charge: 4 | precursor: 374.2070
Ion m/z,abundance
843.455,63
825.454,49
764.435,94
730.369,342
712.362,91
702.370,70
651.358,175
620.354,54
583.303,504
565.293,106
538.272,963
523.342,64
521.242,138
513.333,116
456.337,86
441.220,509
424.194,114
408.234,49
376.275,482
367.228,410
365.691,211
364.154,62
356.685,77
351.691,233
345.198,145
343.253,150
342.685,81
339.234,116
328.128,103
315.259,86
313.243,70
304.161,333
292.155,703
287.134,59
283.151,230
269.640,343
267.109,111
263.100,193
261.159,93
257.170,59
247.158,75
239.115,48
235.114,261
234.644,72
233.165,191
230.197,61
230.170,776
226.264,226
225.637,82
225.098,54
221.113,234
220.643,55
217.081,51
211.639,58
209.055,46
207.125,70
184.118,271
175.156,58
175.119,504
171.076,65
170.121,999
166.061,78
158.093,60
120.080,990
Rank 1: (+229.16)-HTDFLLPHER
Conf.: 99%
Modifications: a TMT 6/10/11-plex tag on the N-terminus; Elemental formula: C65[13C]4H105N18[15N]O18; Calculated mass: 1492.7990 Da; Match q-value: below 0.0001; From protein: Zinc finger protein 318 (ZNF318, Q5VUA4); Neutral mass: 1492.799 Da; Order not fixed by the main ion series: none
Fragment matches: 175.119 y1 +R, 304.161 y2 +E, 441.220 y3 +H, 221.113 y3++, 538.272 y4 +P, 269.640 y4++, 651.358 y5 +L, 764.435 y6 +L, 367.228 b1 +(+229.16)-H, 184.118 b1++, 234.644 b2++ +T, 583.303 b3 +D, 292.155 b3++, 730.369 b4 +F, 365.691 b4++, 843.455 b5 +L, 158.093 y1-NH3, 287.134 y2-NH3, 424.194 y3-NH3, 521.242 y4-NH3, 225.637 b2-H2O++, 565.293 b3-H2O, 283.151 b3-H2O++, 712.362 b4-H2O, 356.685 b4-H2O++, 339.234 a1, 217.081 int. TD, 233.165 int. FL-CO, 239.115 int. HE-CO, 261.159 int. FL, 263.100 int. DF, 267.109 int. HE, 120.080 imm. F, 230.170 tag ion

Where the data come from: Derived from Homo sapiens. The study examines how the kinase MST4 drives osteosarcoma cell proliferation. SaOS-2 osteosarcoma cells overexpressing MST4 were compared with empty-vector control cells (three dish replicates each) by TMT-labelled quantitative proteomics, with follow-up PRM validation and siRNA knockdown of candidate proteins. Experimental condition: strain: SaOS-2; material: osteosarcoma cells; tmt mix: MST4 overexpression and empty vector control, three replicates each. Proteolysis: trypsin. Spectra were acquired by HCD fragmentation; the instrument was Orbitrap Fusion.